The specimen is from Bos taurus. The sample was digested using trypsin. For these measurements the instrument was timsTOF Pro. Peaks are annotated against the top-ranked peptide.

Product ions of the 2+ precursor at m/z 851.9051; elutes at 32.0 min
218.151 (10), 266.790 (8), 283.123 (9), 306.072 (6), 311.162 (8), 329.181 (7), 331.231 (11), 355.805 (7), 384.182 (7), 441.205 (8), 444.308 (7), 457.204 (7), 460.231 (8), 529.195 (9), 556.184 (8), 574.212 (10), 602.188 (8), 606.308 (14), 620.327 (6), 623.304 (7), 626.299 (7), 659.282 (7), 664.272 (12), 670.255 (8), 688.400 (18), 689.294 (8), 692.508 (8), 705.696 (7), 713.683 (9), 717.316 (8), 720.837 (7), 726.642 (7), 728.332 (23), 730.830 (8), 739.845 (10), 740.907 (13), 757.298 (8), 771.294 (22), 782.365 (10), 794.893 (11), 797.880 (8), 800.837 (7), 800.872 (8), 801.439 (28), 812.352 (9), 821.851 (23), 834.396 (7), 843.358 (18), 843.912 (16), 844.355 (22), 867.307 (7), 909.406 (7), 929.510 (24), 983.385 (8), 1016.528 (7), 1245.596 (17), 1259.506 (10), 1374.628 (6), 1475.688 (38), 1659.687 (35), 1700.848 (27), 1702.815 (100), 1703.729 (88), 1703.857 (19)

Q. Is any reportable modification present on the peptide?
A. Modifications to report: none.

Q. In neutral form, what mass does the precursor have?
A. Result 1701.796 Da; calc: (m/z − 1.00728) × 2.

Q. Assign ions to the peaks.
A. 218.151 -> y2, 329.181 -> b3, 331.231 -> y3, 444.308 -> y4, 623.304 -> y11^2, 670.255 -> b6-NH3, 757.298 -> b7-NH3, 794.893 -> y14^2, 801.439 -> y7, 929.510 -> y8, 1016.528 -> y9, 1245.596 -> y11, 1259.506 -> b11, 1374.628 -> y12, 1475.688 -> y13, 1702.815 -> precursor

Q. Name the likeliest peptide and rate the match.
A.
- NLTEDNSQNQDLIAK (very strong, 99%)